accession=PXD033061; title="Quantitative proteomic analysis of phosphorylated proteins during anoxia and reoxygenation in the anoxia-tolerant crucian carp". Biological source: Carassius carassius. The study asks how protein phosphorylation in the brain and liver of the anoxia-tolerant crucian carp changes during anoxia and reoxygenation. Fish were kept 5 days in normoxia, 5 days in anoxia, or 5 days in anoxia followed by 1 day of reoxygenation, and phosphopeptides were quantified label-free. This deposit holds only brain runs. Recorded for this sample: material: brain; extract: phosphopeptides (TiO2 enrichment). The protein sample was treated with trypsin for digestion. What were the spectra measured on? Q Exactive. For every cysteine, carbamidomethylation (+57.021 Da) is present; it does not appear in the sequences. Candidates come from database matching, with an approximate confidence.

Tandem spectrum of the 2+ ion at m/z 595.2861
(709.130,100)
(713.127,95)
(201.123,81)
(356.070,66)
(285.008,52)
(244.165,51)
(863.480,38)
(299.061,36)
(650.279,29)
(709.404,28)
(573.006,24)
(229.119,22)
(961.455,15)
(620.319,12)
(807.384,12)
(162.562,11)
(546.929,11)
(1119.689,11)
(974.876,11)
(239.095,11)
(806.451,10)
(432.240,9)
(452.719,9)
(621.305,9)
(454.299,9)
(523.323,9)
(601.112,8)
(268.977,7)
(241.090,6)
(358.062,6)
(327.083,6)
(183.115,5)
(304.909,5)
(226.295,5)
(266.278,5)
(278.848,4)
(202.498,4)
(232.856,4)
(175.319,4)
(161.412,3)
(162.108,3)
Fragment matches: 244.165: y2 +PK, 454.299: y4 +PL, 621.305: y5 +S[Phospho], 807.384: y6 +W, 452.719: y7^2+ +P, 961.455: y8 +G, 229.119: b2 +DL, 523.323: y5-H3PO4, 709.404: y6-H3PO4, 806.451: y7-H3PO4, 863.480: y8-H3PO4, 432.240: y8-H3PO4^2+, 201.123: a2
Assignment: DLGPWS[Phospho]PLPK
Posterior probability: 99%
Modified residues: phosphorylation on S6
Monoisotopic mass: 1188.5580 Da
Mass error: -0.3 ppm
Matched intensity: 36%
Bond coverage: 6 of 9
Measured neutral mass: 1188.558 Da
Residues the ladder does not order: D1-L2, P7-L8, P9-K10